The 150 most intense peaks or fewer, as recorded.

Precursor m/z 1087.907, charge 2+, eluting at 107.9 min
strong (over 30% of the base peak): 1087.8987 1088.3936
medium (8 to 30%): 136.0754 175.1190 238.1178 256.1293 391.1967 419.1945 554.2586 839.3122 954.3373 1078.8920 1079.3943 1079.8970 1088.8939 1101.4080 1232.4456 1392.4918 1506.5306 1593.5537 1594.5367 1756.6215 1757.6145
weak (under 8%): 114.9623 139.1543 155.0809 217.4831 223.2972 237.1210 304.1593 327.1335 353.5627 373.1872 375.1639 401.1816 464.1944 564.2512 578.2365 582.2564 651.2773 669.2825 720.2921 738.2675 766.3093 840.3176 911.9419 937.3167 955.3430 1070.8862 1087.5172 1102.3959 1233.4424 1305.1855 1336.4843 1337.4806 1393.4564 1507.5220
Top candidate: PGTYYSNC[Carbamidomethyl]MFDTC[Carbamidomethyl]NC[Carbamidomethyl]ER [near certain, 99%]
Mods: carbamidomethylation on C8, carbamidomethylation on C13 and carbamidomethylation on C15
Calculated monoisotopic mass: 2173.7962 Da
Matched intensity: 92%
Backbone bonds with an ion: 15 of 16
Protein match: Mucin-5AC (MUC5AC, P98088)
Species: Homo sapiens
Neutral mass: 2173.799 Da
Residues whose order the peaks leave open: P1-G2
Matched peaks: 136.0754 Y immonium, 155.0809 b2, 175.1190 y1, 238.1178 b3-H2O, 256.1293 b3, 304.1593 y2, 327.1335 YY internal, 391.1967 a4, 401.1816 b4-H2O, 419.1945 b4, 464.1944 y3, 554.2586 a5, 564.2512 b5-H2O, 578.2365 y4, 582.2564 b5, 651.2773 b6-H2O, 669.2825 b6, 738.2675 y5, 766.3093 b7-NH3, 839.3122 y6, 840.3176 y6 isotope, 937.3167 y7-NH3, 954.3373 y7, 955.3430 y7 isotope, 1078.8920 parent-H2O²⁺, 1079.3943 parent-NH3²⁺, 1079.8970 parent-NH3²⁺ isotope, 1087.8987 parent²⁺, 1088.3936 parent²⁺ isotope, 1088.8939 parent²⁺ 2nd isotope, 1101.4080 y8, 1232.4456 y9, 1233.4424 y9 isotope, 1336.4843 b11, 1337.4806 b11 isotope, 1392.4918 y10, 1506.5306 y11, 1507.5220 y11 isotope, 1593.5537 y12, 1756.6215 y13, 1757.6145 y13 isotope

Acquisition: Material from Homo sapiens was analysed. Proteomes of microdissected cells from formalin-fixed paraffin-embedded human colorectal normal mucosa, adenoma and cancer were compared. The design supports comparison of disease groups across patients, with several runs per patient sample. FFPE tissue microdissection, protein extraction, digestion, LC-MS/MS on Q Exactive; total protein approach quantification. Conditions of this sample: material: colorectal tissue, microdissected cells (FFPE); clinical group: adenoma. Enzymatic digestion was performed using trypsin. Fragment ions were generated by HCD.